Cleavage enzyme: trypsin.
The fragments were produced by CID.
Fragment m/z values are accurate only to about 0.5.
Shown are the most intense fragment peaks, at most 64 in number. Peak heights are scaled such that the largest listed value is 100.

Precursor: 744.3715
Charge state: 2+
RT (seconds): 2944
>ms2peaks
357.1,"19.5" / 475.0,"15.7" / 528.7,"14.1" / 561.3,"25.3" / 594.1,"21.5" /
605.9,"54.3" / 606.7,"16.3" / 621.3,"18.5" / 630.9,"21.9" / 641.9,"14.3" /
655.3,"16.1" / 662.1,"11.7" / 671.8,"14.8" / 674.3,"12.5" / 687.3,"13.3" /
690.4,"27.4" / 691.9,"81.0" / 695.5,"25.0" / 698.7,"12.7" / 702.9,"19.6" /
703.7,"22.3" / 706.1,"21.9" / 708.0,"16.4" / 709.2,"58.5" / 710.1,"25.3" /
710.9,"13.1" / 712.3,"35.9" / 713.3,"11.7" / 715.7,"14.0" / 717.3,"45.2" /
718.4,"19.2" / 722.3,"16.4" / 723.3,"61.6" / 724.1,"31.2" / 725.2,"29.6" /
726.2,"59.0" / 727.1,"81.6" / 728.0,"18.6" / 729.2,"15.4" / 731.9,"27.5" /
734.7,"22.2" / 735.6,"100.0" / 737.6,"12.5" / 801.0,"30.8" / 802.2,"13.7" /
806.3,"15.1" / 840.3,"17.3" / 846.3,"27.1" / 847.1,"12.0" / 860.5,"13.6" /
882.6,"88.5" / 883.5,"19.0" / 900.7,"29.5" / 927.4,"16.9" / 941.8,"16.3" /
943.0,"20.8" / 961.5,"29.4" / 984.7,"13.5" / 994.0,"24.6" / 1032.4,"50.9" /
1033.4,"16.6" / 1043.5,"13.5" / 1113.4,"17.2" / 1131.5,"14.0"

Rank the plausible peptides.
DQLVATLGEGEAER (almost certain)

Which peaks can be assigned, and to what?
357.1 b3; 561.3 y5; 690.4 y6; 735.6 prec-H2O²⁺; 860.5 y8; 927.4 b9; 961.5 y9; 984.7 b10; 1032.4 y10; 1033.4 y10 M+1; 1113.4 b11; 1131.5 y11

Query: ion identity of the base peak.
m/z 735.6 = prec-H2O²⁺; the whole peptide after loss of water.

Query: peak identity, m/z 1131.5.
Ion: y11. m/z: 1131.5. Corresponds to the last 11 residues (VATLGEGEAER), charge 1+.

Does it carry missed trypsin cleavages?
The peptide contains none.